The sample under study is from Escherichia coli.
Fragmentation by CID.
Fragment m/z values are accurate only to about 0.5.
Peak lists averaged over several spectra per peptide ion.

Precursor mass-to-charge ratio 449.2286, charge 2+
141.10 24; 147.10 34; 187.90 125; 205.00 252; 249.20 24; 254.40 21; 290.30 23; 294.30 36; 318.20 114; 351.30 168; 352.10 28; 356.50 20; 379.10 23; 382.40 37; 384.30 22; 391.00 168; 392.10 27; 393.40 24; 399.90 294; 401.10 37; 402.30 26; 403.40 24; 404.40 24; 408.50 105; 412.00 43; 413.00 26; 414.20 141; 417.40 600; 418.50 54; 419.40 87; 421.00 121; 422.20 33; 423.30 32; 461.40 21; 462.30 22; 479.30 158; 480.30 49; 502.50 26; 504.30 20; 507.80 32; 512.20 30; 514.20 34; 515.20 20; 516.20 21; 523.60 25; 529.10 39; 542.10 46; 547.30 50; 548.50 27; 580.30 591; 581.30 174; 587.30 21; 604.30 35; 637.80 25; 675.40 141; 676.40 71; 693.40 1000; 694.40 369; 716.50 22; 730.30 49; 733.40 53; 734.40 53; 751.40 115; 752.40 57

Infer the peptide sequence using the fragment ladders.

The precursor at m/z 449.2286 with charge 2+ has a neutral mass of 896.443 Da.

y series from the C-terminal end, starting value H2O + H+ (19.018):
y1 147.10: +128.08 = K/Q
y2 294.30: +147.20 = F
y3 351.30: +57.00 = G
y4 479.30: +128.00 = K/Q
y5 580.30: +101.00 = T
y6 693.40: +113.10 = L/I
From: last y ion; to: whole peptide (MH+); difference: 204.05 = a mass that would fit C + T, or F + G, or G + M(+15.99)

b series, read from the N-terminus, beginning at a proton (1.007):
b2 205.00: +203.99 = a mass that would fit C + T, or F + G, or G + M(+15.99)
b3 318.20: +113.20 = L/I
b5 547.30: +229.10 = a mass that would fit D + N, or K/Q + T
b6 604.30: +57.00 = G
b7 751.40: +147.10 = F
End of the b ladder to MH+ - H2O: 128.04 = K/Q

Together the steps give {203.99}LT(K/Q)GF(K/Q), with each open stretch written as its mass. Read L as L or I.

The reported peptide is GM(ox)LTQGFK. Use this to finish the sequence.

203.99 Da is GM(ox), whose residues add up to 204.057.
Total: 896.443 Da calculated, 896.443 Da from the precursor.

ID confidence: very high, 99%
Ion assignments: y6 (693.40), y5 (580.30), y6 isotope (694.40), b2 (205.00), y5 isotope (581.30), y3 (351.30), y4 (479.30), y6-18 (675.40), y7(2+) (421.00), b7 (751.40), b3 (318.20), b7 isotope (752.40), b7-18 (733.40), b5 (547.30), y4 isotope (480.30), y2 (294.30), b6 (604.30), y1 (147.10), y3 isotope (352.10), y4-17 (462.30), b6-17 (587.30)